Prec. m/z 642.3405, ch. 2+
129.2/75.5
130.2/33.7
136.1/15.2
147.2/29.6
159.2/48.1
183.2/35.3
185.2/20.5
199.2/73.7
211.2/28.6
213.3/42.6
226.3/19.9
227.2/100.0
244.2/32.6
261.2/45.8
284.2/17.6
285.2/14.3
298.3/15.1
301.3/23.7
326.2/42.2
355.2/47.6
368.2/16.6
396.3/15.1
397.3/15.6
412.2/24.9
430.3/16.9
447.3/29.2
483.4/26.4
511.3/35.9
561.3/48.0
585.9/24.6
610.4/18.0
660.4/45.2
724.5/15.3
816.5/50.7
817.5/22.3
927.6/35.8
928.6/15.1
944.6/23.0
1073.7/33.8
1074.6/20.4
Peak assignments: y1 +K (147.2), y2 +N (261.2), y3 +W (447.3), y4 +N (561.3), y5 +V (660.4), y7 +GV (816.5), y8 +Q (944.6), y9 +E (1073.7), y10++ +P (585.9), b2 +IP (211.2), y1-H2O (129.2), y2-NH3 (244.2), y3-NH3 (430.3), a2 (183.2), imm(W) (159.2), y7 isotope (817.5), y9 isotope (1074.6)
Possible sequences:
1. IPEQGVVNWNK, near certain, 99%
Mods: none; Molecular formula: C58H90N16O17; Monoisotopic mass: 1282.6670 Da; Precursor error: -0.4 ppm; Matched intensity: 47%; Bonds covered: 9 of 10; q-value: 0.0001; Measured neutral mass: 1282.666 Da

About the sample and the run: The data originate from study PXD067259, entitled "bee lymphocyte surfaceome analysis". The sample was sourced from Apis mellifera. The study maps the cell surface proteome (surfaceome) of honey bee hemocytes to catalogue proteins that mediate immune cell interactions. Hemocytes were shaved with trypsin to release surface peptides, which were analysed by shotgun proteomics alongside transcriptomics. Experimental condition: material: hemocytes; extract: cell-surface tryptic shaving peptides. Proteolysis was carried out with trypsin. Acquired on Orbitrap Exploris 240 with HCD. Low-resolution MS/MS; allow 0.5 m/z on fragment masses.